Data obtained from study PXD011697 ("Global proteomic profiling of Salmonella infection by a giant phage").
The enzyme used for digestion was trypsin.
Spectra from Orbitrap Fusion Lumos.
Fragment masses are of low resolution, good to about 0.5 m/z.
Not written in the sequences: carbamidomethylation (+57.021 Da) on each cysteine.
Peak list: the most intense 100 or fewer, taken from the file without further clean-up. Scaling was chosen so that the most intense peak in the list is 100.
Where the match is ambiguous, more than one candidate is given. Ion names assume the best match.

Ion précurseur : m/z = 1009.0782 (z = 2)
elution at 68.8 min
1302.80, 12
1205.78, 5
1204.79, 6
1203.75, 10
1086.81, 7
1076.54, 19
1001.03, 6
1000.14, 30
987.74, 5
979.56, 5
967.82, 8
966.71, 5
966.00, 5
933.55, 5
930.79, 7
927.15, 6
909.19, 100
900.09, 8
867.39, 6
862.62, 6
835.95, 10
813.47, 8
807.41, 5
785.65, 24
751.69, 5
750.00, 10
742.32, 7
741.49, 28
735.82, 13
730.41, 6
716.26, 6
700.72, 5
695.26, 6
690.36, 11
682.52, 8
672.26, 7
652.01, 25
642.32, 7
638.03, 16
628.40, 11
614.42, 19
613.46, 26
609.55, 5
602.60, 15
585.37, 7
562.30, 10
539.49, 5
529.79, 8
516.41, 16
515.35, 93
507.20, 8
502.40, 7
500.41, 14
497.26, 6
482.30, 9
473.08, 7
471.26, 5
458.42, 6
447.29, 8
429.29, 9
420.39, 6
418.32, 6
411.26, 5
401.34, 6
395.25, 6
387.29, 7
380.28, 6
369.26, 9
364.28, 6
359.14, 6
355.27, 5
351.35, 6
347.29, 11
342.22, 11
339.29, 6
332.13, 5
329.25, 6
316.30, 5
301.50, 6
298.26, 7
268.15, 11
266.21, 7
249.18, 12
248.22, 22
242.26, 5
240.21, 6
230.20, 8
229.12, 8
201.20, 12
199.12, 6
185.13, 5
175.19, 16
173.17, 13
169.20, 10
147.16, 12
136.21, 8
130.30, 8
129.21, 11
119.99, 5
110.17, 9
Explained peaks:
y1 147.16
y2 248.22
y3 347.29
y4 418.32
y5 515.35
y6 614.42
y9 979.56
y10 1076.54
y17++ 909.19
b2 201.20
b3 298.26
b4 395.25
b8 813.47
b16++ 835.95
y1-H2O 129.21
y3-H2O 329.25
y4-NH3 401.34
y5-H2O 497.26
y17-H2O++ 900.09
b7-H2O 682.52
a2 173.17
precursor-H2O++ 1000.14
imm. H 110.17
y5 isotope 516.41
Proposed peptide: SLPPFSAIKPEHVVPAVTK, near certain
Modified residues: none
Elemental formula: C95H153N23O25
Monoisotopic mass: 2016.1408 Da
Error: +0.5 ppm
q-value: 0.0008